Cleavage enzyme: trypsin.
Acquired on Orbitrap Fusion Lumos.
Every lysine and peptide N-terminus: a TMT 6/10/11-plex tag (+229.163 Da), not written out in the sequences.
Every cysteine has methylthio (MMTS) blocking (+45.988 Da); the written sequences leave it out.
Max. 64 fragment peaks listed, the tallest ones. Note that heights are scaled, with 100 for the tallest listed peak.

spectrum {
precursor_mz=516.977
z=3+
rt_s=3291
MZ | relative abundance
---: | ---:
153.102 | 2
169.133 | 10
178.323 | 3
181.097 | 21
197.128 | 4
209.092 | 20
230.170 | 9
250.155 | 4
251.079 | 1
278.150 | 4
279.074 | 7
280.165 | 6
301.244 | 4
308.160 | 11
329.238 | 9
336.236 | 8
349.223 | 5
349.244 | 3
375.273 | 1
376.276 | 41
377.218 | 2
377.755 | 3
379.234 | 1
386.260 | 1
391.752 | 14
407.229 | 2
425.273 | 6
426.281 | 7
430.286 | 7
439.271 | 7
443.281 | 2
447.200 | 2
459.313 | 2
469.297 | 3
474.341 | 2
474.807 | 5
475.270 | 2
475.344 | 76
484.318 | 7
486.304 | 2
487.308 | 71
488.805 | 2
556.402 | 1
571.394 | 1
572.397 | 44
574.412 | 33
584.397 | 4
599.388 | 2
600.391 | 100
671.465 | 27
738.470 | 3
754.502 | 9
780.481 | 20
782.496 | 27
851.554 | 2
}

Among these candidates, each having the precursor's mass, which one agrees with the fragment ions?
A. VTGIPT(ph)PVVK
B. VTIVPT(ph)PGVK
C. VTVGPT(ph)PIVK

Selected: A, VTGIPT(ph)PVVK. The b and y ions that match come to 10 for A, 4 for B and 4 for C.

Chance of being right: 99%
Assignments: 169.13 [int PV-CO]; 197.13 [int PV]; 230.17 [intact tag]; 251.08 [int PT(ph)-CO]; 279.07 [int PT(ph)]; 301.24 [a1]; 329.24 [b1]; 336.24 [y4(2+)]; 376.28 [y1]; 377.76 [y5-H3PO4(2+)]; 426.28 [y6-H3PO4(2+)]; 430.29 [b2]; 459.31 [a3]; 469.30 [b3-H2O]; 475.27 [y6(2+)]; 475.34 [y2]; 484.32 [precursor-H3PO4(3+)]; 487.31 [b3]; 556.40 [y3-H2O]; 572.40 [a4]; 574.41 [y3]; 600.39 [b4]; 671.47 [y4]; 754.50 [y5-H3PO4]; 780.48 [b6-H3PO4]; 851.55 [y6-H3PO4]